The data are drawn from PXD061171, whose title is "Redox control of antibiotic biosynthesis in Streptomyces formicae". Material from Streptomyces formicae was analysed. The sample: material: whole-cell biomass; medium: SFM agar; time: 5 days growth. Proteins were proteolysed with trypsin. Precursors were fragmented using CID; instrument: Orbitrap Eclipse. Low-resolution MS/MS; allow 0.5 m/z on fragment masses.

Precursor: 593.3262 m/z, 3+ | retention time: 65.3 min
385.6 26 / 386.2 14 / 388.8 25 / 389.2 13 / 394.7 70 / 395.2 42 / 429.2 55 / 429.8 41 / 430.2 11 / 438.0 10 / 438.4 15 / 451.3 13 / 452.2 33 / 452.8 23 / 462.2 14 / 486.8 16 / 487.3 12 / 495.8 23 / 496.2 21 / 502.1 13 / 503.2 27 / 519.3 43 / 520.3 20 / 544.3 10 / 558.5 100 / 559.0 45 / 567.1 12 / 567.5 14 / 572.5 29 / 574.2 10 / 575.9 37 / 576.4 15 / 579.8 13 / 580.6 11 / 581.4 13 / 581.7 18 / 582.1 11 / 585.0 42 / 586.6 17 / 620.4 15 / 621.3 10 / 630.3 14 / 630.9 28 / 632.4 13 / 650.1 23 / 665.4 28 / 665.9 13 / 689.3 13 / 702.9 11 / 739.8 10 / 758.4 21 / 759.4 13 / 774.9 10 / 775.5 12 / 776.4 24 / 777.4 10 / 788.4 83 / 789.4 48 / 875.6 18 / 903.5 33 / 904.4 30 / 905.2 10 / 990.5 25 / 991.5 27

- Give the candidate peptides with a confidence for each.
  1. (tmtpro)-VDIGSVDPATGSVTR (0.99)

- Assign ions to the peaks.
  394.7: y(8)^2 | 452.2: y(9)^2 | 462.2: y(4) | 495.8: b(7)^2 | 519.3: y(5) or b(2) | 544.3: b(8)^2 | 579.8: b(9)^2 | 620.4: y(6) | 630.3: y(13)^2 or b(10)^2 | 632.4: b(3) | 689.3: b(4) | 758.4: b(5)-18 | 759.4: b(5)-18 isotope | 776.4: b(5) | 777.4: b(5) isotope | 788.4: y(8) | 789.4: y(8) isotope | 875.6: b(6) | 903.5: y(9) | 990.5: b(7)